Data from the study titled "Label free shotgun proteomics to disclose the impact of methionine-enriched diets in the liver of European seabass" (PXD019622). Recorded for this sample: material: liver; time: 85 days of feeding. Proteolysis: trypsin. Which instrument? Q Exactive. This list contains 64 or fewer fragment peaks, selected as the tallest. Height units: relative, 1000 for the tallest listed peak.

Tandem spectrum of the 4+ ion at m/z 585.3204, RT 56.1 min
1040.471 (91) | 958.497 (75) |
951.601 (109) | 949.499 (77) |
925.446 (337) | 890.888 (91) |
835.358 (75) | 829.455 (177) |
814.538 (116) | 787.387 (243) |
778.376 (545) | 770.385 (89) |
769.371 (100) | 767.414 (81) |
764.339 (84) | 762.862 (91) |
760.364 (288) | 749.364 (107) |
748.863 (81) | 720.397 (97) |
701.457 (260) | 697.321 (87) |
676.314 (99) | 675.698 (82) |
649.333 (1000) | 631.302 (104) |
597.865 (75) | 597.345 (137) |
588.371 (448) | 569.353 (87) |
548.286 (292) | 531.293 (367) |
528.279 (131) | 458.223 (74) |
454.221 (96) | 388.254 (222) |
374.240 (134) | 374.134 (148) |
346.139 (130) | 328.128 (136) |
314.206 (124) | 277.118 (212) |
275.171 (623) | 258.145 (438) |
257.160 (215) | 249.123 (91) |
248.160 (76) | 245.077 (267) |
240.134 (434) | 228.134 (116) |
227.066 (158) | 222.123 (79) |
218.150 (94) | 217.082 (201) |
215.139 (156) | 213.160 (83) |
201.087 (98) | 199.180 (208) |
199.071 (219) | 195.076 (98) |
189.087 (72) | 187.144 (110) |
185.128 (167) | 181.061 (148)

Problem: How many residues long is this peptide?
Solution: Number of residues: 20.

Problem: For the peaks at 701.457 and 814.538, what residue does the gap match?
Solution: The match is leucine or isoleucine (L/I): gap 113.081, residue mass 113.084.

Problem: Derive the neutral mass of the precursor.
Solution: 2337.252 Da, the result of (m/z minus 1.00728) times 4.

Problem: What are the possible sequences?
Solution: IAEKESEIEDKDHLITLVQK
Estimated confidence: high

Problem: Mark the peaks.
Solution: 185.128 (b2), 257.160 (y2-H2O), 258.145 (y2-NH3), 275.171 (y2), 314.206 (internal TLV), 374.240 (y3), 458.223 (internal AEKE), 588.371 (y5), 597.865 (y10²⁺), 675.698 (y17³⁺), 701.457 (y6), 762.862 (b13²⁺), 769.371 (b7-H2O), 787.387 (b7), 814.538 (y7), 951.601 (y8)

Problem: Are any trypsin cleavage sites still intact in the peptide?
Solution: Missed cleavages: 2; C-terminal to K4 and K11.

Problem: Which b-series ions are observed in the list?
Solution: b2, b7 and b13.